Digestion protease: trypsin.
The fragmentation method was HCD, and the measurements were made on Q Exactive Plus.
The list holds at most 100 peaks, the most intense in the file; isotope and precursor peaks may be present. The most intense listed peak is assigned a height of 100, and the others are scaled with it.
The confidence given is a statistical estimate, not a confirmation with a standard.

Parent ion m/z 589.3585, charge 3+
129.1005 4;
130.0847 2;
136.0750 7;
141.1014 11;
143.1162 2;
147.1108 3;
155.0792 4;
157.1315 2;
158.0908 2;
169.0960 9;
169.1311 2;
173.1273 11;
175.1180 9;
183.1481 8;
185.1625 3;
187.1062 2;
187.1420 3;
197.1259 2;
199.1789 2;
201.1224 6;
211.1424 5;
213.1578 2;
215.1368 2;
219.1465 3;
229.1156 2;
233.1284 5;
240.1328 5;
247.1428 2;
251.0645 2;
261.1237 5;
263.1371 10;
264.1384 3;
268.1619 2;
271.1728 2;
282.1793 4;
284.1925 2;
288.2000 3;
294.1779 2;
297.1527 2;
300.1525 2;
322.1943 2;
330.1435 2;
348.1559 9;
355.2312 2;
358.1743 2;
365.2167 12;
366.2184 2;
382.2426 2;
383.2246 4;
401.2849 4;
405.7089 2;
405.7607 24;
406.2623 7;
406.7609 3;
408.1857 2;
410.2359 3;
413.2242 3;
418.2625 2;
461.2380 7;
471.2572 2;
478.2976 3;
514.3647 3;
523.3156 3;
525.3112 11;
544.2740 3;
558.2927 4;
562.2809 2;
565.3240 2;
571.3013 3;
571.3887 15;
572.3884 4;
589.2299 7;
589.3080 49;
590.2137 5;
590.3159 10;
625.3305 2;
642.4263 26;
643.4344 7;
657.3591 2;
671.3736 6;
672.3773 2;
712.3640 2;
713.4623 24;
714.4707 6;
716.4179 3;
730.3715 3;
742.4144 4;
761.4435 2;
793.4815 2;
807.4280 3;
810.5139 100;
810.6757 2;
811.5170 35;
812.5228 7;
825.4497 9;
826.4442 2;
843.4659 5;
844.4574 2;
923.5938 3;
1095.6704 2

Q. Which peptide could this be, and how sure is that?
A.
#1 SLM[+15.9949]LPIATLPAAGLLLR (prob. 0.99)

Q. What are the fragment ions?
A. y8 at 810.5139 | y8 13C at 811.5170 | y6 at 642.4263 | y7 at 713.4623 | y8(2+) at 405.7607 | y5 at 571.3887 | a2 at 173.1273 | internal PA-28 at 141.1014 | b3 at 348.1559 | y1 at 175.1180 | internal PA at 169.0960 | b8-18 at 825.4497 | internal LP-28 at 183.1481 | b4 at 461.2380 | y6 13C at 643.4344 | y8(2+) 13C at 406.2623 | y8 13C2 at 812.5228 | b6 at 671.3736 | y7 13C at 714.4707 | b2 at 201.1224 | internal LM[+15.9949] at 261.1237 | internal LM[+15.9949]-28 at 233.1284 | internal LP at 211.1424 | internal PAA at 240.1328 | b8 at 843.4659 | internal PIA at 282.1793 | b5 at 558.2927 | b7 at 742.4144 | y3 at 401.2849 | internal PIAT at 383.2246 | y5 13C at 572.3884 | internal PAAGL at 410.2359 | y8(2+) 13C2 at 406.7609 | internal TL-28 at 187.1420 | y2 at 288.2000 | y9 at 923.5938 | y4 at 514.3647 | y11 at 1095.6704 | y8-17 at 793.4815 | internal TL-18 at 197.1259 | internal TL at 215.1368 | y2-17 at 271.1728 | b6 13C at 672.3773 | internal PAAG at 297.1527 | internal LM[+15.9949]LP at 471.2572 | internal AGLL at 355.2312 | y1-17 at 158.0908 | internal M[+15.9949]LP at 358.1743 | internal GLL at 284.1925 | b3-18 at 330.1435